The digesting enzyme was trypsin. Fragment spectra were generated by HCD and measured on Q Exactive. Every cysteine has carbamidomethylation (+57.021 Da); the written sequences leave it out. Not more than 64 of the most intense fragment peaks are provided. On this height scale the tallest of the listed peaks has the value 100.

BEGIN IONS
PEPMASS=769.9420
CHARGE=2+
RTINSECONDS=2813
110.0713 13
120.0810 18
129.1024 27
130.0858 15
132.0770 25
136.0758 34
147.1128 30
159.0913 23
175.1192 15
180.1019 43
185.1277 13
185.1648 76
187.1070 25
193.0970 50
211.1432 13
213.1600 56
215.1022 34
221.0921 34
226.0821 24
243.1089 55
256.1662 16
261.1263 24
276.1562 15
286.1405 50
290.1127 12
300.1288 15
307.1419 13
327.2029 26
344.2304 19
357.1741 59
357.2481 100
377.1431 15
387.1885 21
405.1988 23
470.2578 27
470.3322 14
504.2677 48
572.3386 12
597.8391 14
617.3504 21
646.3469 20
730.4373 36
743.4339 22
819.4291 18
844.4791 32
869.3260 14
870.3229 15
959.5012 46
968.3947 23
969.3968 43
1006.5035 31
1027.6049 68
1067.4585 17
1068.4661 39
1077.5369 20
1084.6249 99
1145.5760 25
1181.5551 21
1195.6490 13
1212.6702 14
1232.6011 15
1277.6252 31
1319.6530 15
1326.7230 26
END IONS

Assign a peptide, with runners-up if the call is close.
{"IVNQGPSILIVEEK": "99%"}

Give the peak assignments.
1084.6249 y10, 185.1648 a2, 1027.6049 y9, 213.1600 b2, 504.2677 y4, 730.4373 y6, 147.1128 y1, 129.1024 y1-H2O, 327.2029 b3, 1326.7230 y12, 405.1988 y3, 617.3504 y5, 387.1885 y3-H2O, 300.1288 NQG internal, 130.0858 y1-NH3, 276.1562 y2, 597.8391 y11-H2O²⁺, 1195.6490 y11-NH3

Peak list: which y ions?
y1, y2, y3, y4, y5, y6, y9, y10 and y12.

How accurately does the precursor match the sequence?
The calculated m/z equals 769.9431; accordingly, the error equals -1.4 ppm.